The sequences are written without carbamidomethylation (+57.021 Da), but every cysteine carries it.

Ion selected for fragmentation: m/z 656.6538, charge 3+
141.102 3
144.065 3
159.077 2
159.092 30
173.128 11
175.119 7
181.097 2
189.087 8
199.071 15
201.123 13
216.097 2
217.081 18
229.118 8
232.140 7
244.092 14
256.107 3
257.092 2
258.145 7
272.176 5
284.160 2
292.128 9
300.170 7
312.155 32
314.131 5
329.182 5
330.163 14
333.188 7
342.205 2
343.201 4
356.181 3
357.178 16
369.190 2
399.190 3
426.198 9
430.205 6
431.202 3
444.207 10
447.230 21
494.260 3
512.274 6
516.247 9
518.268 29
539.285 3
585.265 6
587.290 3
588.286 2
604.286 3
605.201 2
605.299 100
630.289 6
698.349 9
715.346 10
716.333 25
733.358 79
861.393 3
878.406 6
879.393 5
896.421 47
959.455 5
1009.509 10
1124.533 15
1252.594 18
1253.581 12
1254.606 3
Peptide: DTLWSLGADLYQSANTGR
Match probability: 99%
Runners-up: nothing close
Formula: C85H130N24O30
Calculated monoisotopic mass: 1966.9385 Da
Share of listed intensity explained: 86%
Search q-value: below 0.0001
Measured neutral mass: 1966.940 Da
Labelled peaks: 159.08 is SA internal; 159.09 is W immonium; 173.13 is SL-CO internal; 175.12 is y1; 189.09 is a2; 199.07 is b2-H2O; 201.12 is SL internal; 216.10 is QS internal; 217.08 is b2; 229.12 is DL internal; 232.14 is y2; 244.09 is GAD internal; 258.15 is SLG internal; 272.18 is LW-CO internal; 292.13 is YQ internal; 300.17 is LW internal; 312.16 is b3-H2O; 329.18 is SLGA internal; 330.16 is b3; 333.19 is y3; 357.18 is LGAD internal; 430.21 is y4-NH3; 447.23 is y4; 516.25 is b4; 518.27 is y5; 585.27 is b5-H2O; 587.29 is y6-H2O; 605.30 is y6; 698.35 is b6-H2O; 715.35 is y7-H2O; 716.33 is y7-NH3; 733.36 is y7; 878.41 is y8-H2O; 879.39 is y8-NH3; 896.42 is y8; 959.46 is b9; 1009.51 is y9; 1124.53 is y10; 1252.59 is y12

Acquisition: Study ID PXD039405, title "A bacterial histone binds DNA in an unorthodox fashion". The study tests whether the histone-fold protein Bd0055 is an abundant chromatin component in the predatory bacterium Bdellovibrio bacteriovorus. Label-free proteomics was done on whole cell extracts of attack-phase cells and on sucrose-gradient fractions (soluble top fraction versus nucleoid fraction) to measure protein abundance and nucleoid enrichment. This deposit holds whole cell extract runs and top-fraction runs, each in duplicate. Conditions of this sample: organism: Bdellovibrio bacteriovorus; material: cells; extract: whole cell extract; method: Q Exactive, HCD, 120 min gradient. The digest was prepared with trypsin. Fragmentation method: HCD.